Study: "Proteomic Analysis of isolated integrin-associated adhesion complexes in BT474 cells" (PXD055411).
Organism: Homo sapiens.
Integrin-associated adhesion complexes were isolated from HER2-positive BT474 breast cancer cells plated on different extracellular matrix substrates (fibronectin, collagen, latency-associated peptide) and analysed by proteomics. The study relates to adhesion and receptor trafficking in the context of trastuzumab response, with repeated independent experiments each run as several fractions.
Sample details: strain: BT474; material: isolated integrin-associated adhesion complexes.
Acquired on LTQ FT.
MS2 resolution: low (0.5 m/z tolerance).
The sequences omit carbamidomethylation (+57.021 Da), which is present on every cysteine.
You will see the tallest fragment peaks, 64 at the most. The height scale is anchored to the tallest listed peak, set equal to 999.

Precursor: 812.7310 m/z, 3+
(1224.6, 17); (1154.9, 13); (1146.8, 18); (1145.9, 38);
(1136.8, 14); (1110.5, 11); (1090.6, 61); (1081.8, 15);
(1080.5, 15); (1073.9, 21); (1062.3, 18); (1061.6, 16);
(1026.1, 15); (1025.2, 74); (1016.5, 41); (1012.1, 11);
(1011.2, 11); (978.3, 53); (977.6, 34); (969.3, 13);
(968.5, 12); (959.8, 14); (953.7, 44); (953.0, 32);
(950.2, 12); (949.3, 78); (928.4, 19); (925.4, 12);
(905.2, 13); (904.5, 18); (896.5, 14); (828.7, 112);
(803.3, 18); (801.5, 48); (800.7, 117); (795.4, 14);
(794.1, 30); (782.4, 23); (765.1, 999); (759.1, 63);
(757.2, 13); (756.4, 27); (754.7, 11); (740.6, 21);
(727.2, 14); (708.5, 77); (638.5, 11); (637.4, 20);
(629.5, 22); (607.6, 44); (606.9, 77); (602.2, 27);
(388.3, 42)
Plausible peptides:
  GSP[+15.9949]GPAGPK[+15.9949]GSP[+15.9949]GEAGRP[+15.9949]GEAGLP[+15.9949]GAK: favoured
  GSPGP[+15.9949]AGPK[+15.9949]GSP[+15.9949]GEAGRP[+15.9949]GEAGLP[+15.9949]GAK: outside chance
The site of the modification is ambiguous.
Protein's organism: Homo sapiens
Neutral mass: 2435.171 Da
Assignments (top candidate): y25 3+ at 765.1 | y18 2+ at 828.7 | y13 2+ at 606.9 | b23 2+ at 1025.2 | y4 at 388.3 | y21 2+ at 977.6 | y16 2+ at 756.4 | y7 at 629.5 | b8 at 637.4